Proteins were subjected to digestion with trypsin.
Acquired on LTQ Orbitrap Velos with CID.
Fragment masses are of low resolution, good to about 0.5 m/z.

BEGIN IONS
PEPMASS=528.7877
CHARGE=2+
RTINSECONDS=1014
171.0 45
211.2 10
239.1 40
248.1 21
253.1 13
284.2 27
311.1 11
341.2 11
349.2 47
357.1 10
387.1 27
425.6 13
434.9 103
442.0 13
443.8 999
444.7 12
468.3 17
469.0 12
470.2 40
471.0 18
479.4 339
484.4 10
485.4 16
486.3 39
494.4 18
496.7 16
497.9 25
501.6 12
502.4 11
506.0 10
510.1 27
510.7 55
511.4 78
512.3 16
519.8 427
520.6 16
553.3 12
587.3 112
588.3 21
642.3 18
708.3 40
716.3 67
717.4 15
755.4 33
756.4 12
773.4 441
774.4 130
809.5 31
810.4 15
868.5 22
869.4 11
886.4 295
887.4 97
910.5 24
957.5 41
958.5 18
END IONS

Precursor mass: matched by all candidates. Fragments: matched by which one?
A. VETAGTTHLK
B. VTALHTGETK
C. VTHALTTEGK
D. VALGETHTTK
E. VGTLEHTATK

Chosen: D (VALGETHTTK). Matched b and y ions: 4 for A, 5 for B, 3 for C, 18 for D and 5 for E.

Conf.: near certain, 99%
Marked peaks: 443.8 = y8 2+; 773.4 = y7; 519.8 = prec-H2O 2+; 479.4 = y9 2+; 886.4 = y8; 774.4 = y7 iso1; 587.3 = y5; 434.9 = y8-H2O 2+; 887.4 = y8 iso1; 716.3 = y6; 349.2 = y3; 171.0 = b2; 957.5 = y9; 708.3 = b7; 470.2 = b5; 486.3 = y4; 755.4 = y7-H2O; 809.5 = b8; 387.1 = y7 2+; 284.2 = b3; 910.5 = b9; 868.5 = y8-H2O; 248.1 = y2; 588.3 = y5 iso1; 958.5 = y9 iso1; 717.4 = y6 iso1; 810.4 = b8 iso1